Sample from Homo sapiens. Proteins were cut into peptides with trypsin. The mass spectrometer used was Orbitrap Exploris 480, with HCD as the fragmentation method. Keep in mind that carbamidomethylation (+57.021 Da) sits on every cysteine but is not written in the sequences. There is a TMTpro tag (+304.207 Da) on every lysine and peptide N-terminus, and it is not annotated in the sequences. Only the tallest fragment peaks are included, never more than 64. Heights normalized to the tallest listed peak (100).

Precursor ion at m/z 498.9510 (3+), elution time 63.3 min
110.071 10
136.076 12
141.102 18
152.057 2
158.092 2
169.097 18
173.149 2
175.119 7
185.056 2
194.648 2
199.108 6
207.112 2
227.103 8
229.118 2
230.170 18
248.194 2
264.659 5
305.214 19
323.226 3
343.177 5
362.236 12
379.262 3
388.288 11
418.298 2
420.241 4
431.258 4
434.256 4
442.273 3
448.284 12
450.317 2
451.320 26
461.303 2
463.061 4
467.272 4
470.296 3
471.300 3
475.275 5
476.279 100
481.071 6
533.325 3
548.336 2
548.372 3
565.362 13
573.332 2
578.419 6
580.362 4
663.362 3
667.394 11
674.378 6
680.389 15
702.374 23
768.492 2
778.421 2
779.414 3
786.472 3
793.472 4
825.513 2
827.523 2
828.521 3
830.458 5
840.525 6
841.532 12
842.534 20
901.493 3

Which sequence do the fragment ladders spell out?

The precursor at m/z 498.9510, charge 3+, has a neutral mass of 1493.831 Da.

y ladder (C-terminus first), start = water + proton (19.018):
y1 451.320: +432.302 = K(+304.21)
y2 565.362: +114.042 = N
y3 680.389: +115.027 = D
y4 793.472: +113.083 = L/I
Going from the last y ion to the whole peptide (MH+): 701.37 = a gap of unknown composition

Beginning at a proton (1.007), read the b ions from the N-terminus:
b1 362.236: +361.229 = G with the terminal +304.21
b2 476.279: +114.043 = N
b3 573.332: +97.053 = P
b4 702.374: +129.042 = E

GNPEIDNK, calculated mass 1493.834 Da, is the peptide that was matched. The mass differences alone cannot distinguish L from I.

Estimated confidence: 99%
Fragment ions: 476.279 -> b2, 451.320 -> y1, 702.374 -> b4, 305.214 -> whole tag, 680.389 -> y3, 565.362 -> y2, 448.284 -> a2, 362.236 -> b1, 227.103 -> internal-PE, 199.108 -> internal-PE-28, 674.378 -> a4, 793.472 -> y4, 663.362 -> y3-17, 548.336 -> y2-17, 573.332 -> b3, 229.118 -> internal-ID